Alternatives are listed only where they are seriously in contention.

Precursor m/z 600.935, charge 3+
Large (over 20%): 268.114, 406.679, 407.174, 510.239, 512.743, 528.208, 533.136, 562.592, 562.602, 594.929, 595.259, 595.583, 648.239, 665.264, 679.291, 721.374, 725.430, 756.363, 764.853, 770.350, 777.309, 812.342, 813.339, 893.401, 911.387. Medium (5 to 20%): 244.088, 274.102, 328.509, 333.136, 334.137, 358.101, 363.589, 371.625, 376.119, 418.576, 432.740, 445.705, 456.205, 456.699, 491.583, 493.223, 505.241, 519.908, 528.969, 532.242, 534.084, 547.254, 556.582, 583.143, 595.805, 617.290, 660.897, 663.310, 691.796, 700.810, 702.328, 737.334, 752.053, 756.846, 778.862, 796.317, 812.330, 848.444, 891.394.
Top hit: DGTKEMDIVFHEHQD [99%]
PTMs: none; Chemical formula: C76H113N21O28S; Calculated monoisotopic mass: 1799.7785 Da; Source protein: Serine protease inhibitor A3K (Serpina3k, P07759); Neutral mass: 1799.783 Da
Fragment matches: {"274.102": "b3", "333.136": "y5²⁺", "376.119": "EMD internal", "445.705": "b8²⁺", "456.205": "y7²⁺", "512.743": "y8²⁺", "528.208": "y4", "562.592": "y14³⁺", "594.929": "prec-H2O³⁺", "595.259": "prec-NH3³⁺", "648.239": "y5-NH3", "665.264": "y5", "691.796": "y11-NH3²⁺", "770.350": "b13²⁺", "777.309": "b7", "812.330": "y6", "893.401": "y7-H2O", "911.387": "y7"}

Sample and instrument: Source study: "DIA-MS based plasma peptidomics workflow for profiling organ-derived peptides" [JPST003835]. The sample comes from Mus musculus. Sample details: material: plasma; extract: endogenous peptide extract. The peptides were analyzed without enzymatic digestion. MS/MS acquired on timsTOF HT.